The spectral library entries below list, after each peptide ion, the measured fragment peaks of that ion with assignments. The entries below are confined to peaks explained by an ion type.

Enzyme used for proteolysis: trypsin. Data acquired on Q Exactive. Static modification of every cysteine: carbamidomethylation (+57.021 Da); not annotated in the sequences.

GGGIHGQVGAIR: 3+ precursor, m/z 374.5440
	86.096 ... 1000 (L/I immonium)
	416.260 ... 836 (y4)
	110.071 ... 551 (H immonium)
	175.119 ... 391 (y1)
	87.055 ... 371 (a2)
	115.050 ... 284 (b2)
	288.203 ... 215 (y2)
	84.044 ... 194 (Q-NH3 immonium)
	700.410 ... 186 (y7)
	359.238 ... 160 (y3)
	607.294 ... 145 (b7)
	101.071 ... 106 (Q immonium)
	515.328 ... 102 (y5)
	271.176 ... 99 (y2-NH3)
	157.133 ... 96 (internal AI-CO)
	158.093 ... 82 (y1-NH3)
	186.087 ... 72 (internal GQ)
	143.118 ... 69 (internal GI-CO)
	195.088 ... 68 (internal HG)
	242.150 ... 67 (internal GAI)
	422.214 ... 65 (b5)
	308.171 ... 64 (internal GIH)
	129.066 ... 58 (internal GA)
	399.234 ... 55 (y4-NH3)
	683.383 ... 49 (y7-NH3)
	251.150 ... 47 (internal IH)
	419.238 ... 43 (y8++)
	185.129 ... 40 (internal AI)
	323.145 ... 26 (internal HGQ)
	171.112 ... 25 (internal GI)
	341.218 ... 21 (internal VGAI)
	579.298 ... 21 (a7)
ID confidence: confident

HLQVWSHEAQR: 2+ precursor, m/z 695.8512
	110.071 ... 1000 (H immonium)
	223.155 ... 557 (a2)
	251.150 ... 537 (b2)
	1140.539 ... 331 (y9)
	175.119 ... 320 (y1)
	361.198 ... 302 (b3-H2O)
	913.430 ... 298 (y7)
	1012.497 ... 118 (y8)
	1253.632 ... 106 (y10)
	478.272 ... 104 (b4)
	379.208 ... 92 (b3)
	503.263 ... 90 (y4)
	158.092 ... 83 (y1-NH3)
ID confidence: confident